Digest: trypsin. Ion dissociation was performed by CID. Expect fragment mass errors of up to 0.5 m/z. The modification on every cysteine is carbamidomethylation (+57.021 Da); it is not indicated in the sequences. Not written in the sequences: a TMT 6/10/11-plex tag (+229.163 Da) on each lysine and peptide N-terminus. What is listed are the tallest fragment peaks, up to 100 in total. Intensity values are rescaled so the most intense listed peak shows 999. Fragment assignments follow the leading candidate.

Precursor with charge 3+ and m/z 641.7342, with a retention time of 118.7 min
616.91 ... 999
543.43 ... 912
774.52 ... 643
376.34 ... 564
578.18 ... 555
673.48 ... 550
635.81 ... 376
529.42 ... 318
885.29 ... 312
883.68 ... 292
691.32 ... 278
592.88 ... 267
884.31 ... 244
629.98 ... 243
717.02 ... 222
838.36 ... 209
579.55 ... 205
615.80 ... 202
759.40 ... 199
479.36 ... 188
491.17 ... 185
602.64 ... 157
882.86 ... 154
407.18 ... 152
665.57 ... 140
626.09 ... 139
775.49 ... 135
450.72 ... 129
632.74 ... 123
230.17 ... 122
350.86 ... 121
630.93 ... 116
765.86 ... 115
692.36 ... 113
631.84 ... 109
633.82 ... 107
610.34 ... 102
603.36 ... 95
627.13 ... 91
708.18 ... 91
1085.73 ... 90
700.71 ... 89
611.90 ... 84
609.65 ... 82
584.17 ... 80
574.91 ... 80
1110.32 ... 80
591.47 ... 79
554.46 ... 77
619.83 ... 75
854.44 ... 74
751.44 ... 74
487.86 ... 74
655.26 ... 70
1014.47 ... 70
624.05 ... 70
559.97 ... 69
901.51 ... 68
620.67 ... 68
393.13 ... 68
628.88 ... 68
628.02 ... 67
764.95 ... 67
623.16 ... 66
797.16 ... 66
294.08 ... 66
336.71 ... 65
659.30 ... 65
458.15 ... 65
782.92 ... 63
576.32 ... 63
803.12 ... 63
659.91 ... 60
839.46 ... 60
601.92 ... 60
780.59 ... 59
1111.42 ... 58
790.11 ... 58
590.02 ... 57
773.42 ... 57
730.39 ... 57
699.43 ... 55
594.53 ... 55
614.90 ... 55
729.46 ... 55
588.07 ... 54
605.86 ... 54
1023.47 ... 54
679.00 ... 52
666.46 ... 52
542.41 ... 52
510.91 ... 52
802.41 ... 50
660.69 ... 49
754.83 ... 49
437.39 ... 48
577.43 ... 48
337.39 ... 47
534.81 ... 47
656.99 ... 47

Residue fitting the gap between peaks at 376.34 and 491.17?
Between the peaks lies a gap of 114.83, matching aspartate (D), for which the residue mass is 115.03.

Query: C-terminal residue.
Lysine [K].

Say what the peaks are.
376.34 is y(1) +K | 491.17 is y(2) +D | 578.18 is y(3) +S | 691.32 is y(4) +L | 838.36 is y(5) +F | 1023.47 is y(7) +GQ | 350.86 is b(2)++ +KI | 407.18 is b(3)++ +I | 450.72 is b(4)++ +S | 479.36 is b(5)++ +G | 1085.73 is b(6) +Q | 543.43 is b(6)++ | 616.91 is b(7)++ +F | 673.48 is b(8)++ +L | 717.02 is b(9)++ +S | 774.52 is b(10)++ +D | 603.36 is y(9)-H2O++ | 765.86 is b(10)-NH3++ or b(10)-H2O++ | 635.81 is prec-H2O+++ | 692.36 is y(4) M+1 | 839.46 is y(5) M+1

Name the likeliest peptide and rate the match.
KIISGQFLSDK, near certain

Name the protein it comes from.
1-phosphatidylinositol 4,5-bisphosphate phosphodiesterase beta-1 (PLCB1, Q9NQ66, Homo sapiens), residues 681 to 691; the same sequence is also encoded elsewhere (other genes: 2).

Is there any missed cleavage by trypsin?
It contains 1, located after K1.

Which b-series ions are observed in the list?
b2, b3, b4, b5, b6, b7, b8, b9 and b10.

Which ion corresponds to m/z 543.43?
The peak at m/z 543.43 is b(6)++: the first 6 residues (KIISGQ), charge 2+.